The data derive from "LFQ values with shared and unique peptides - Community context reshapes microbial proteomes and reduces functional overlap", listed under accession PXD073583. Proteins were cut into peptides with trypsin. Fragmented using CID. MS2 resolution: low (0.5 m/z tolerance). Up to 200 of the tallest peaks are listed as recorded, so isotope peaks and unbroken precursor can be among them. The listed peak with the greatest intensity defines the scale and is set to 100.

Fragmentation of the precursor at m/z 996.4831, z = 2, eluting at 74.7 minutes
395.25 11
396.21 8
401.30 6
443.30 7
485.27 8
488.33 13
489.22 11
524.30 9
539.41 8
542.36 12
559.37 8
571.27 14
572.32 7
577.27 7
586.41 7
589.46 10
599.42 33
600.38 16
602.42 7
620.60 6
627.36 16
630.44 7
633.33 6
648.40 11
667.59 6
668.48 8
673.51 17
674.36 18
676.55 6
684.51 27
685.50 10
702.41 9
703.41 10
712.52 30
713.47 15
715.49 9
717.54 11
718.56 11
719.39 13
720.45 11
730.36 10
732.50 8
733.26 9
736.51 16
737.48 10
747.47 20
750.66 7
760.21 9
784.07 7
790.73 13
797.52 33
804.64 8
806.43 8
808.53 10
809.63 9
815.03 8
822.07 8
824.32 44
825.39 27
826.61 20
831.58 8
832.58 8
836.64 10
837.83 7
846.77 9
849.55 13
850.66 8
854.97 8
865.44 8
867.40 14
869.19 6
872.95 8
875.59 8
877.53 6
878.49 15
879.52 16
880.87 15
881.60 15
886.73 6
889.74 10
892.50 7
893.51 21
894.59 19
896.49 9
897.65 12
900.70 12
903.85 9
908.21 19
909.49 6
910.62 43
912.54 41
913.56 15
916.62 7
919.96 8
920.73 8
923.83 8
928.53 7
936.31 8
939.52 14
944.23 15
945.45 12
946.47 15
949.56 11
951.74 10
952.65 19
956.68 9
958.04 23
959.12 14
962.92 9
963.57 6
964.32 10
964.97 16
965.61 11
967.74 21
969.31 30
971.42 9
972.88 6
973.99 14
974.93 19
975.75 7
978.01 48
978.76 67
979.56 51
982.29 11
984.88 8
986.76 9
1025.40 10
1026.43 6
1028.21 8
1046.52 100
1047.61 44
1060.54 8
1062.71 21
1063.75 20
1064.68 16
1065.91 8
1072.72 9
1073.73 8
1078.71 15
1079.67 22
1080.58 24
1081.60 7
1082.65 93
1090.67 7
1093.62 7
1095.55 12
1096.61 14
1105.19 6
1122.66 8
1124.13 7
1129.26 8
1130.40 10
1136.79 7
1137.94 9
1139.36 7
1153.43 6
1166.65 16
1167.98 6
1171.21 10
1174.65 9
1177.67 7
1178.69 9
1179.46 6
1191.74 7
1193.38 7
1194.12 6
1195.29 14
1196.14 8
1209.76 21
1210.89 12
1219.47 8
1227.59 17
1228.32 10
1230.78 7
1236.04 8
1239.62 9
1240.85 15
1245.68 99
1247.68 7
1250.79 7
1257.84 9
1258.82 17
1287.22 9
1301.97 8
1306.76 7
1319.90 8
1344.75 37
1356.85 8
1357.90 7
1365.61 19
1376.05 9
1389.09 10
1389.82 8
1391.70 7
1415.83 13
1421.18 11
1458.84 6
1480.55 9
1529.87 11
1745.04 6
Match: DAYINAVYGLN[Deamidated]GIDTYTK (99%)
Mods: deamidation on N11
Elemental formula: C90H134N20O31
Calculated monoisotopic mass: 1990.9524 Da
Intensity explained: 20%
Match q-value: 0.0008
Protein match: Glycerophosphoryl diester phosphodiesterase (SAMN02745229_02764, A0A1M5ZW82)
Location: 188-205
Species: Butyrivibrio fibrisolvens
Matched peaks:
- 627.36: y5
- 797.52: y7
- 912.54: y8
- 1082.65: y10
- 1245.68: y11
- 1344.75: y12
- 1415.83: y13
- 1529.87: y14
- 822.07: y15^2+
- 577.27: b5
- 648.40: b6
- 747.47: b7
- 910.62: b8
- 1080.58: b10
- 1745.04: b16
- 559.37: b5-18
- 630.44: b6-18
- 730.36: b7-17
- 892.50: b8-18
- 893.51: b8-17
- 949.56: b9-18
- 1177.67: b11-18
- 913.56: y8 iso1
- 1081.60: b10 iso1